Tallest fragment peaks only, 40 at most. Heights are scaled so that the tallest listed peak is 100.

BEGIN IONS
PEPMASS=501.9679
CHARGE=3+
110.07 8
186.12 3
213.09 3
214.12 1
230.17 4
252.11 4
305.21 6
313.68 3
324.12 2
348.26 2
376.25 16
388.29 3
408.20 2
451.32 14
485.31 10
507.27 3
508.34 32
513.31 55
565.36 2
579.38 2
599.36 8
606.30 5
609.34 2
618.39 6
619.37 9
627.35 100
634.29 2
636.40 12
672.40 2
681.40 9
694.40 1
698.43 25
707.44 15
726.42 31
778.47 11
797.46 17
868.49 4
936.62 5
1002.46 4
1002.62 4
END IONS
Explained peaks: H immonium = 110.07, NV-CO internal = 186.12, NV internal = 214.12, HN internal = 252.11, cleaved tag = 305.21, a(1) = 348.26, b(1) = 376.25, y(1) = 451.32, a(2) = 485.31, y(2) = 508.34, b(2) = 513.31, a(3) = 599.36, b(3)-H2O = 609.34, y(3)-H2O = 618.39, y(3)-NH3 = 619.37, b(3) = 627.35, y(3) = 636.40, a(4) = 698.43, y(4) = 707.44, b(4) = 726.42, y(5) = 778.47, b(5) = 797.46, b(6) = 868.49
Candidate sequences:
#1 [TMTpro]-AHNVAAQGK[TMTpro] 99%
PTMs: a TMTpro tag on the N-terminus and a TMTpro tag on K9
Chemical formula: C53[13C]14H112N16[15N]4O18
Monoisotopic mass: 1502.8815 Da
Matched intensity: 88%
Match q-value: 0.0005

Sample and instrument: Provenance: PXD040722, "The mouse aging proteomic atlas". The specimen is from Mus musculus. Recorded for this sample: strain: C57BL/6J; genotype: wild type; mixed in run: ages 6, 15, 24 and 30 months. Digestion protease: trypsin. Instrument used: Orbitrap Fusion Lumos.